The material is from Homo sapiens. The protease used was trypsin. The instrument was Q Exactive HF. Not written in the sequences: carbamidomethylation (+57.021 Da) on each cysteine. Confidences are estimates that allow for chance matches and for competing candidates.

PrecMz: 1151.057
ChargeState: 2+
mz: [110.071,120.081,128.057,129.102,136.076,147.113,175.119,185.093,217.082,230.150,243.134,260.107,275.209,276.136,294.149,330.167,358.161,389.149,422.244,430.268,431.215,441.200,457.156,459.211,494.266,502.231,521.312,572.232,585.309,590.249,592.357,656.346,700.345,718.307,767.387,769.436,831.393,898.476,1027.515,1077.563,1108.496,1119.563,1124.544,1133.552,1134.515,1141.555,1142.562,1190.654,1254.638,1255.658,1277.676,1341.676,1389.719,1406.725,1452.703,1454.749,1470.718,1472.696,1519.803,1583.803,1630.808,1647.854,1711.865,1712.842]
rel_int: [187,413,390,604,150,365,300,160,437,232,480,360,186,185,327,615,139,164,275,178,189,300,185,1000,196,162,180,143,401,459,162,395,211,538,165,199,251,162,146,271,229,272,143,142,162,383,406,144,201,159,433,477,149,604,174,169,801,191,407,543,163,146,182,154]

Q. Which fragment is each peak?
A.
y1 +K: 147.113
y2 +K: 275.209
y3 +M[+15.9949]: 422.244
y4 +Y: 585.309
y5 +A: 656.346
y6 +L: 769.436
y7 +E: 898.476
y8 +E: 1027.515
y9 +N: 1141.555
y10 +L: 1254.638
y11 +S: 1341.676
y12 +E: 1470.718
y13 +I: 1583.803
y14 +Q: 1711.865
b2 +TD: 217.082
b3 +L: 330.167
b4 +E: 459.211
b5 +M: 590.249
b6 +Q: 718.307
b7 +I: 831.393
y1-H2O: 129.102
y4-CH4SO: 521.312
y9-CH4SO: 1077.563
y11-CH4SO: 1277.676
y12-CH4SO: 1406.725
y12-H2O: 1452.703
y13-CH4SO: 1519.803
y14-CH4SO: 1647.854
b4-H2O: 441.200
a4: 431.215
LE internal: 243.134
MQ internal: 260.107
M[+15.9949]K internal: 276.136
DLE internal: 358.161
EMQ internal: 389.149
LEMQ internal: 502.231
immonium Y: 136.076
y9 isotope: 1142.562

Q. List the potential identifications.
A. TDLEMQIESLNEELAYM[+15.9949]KK
Certainty: confident
Other contenders: none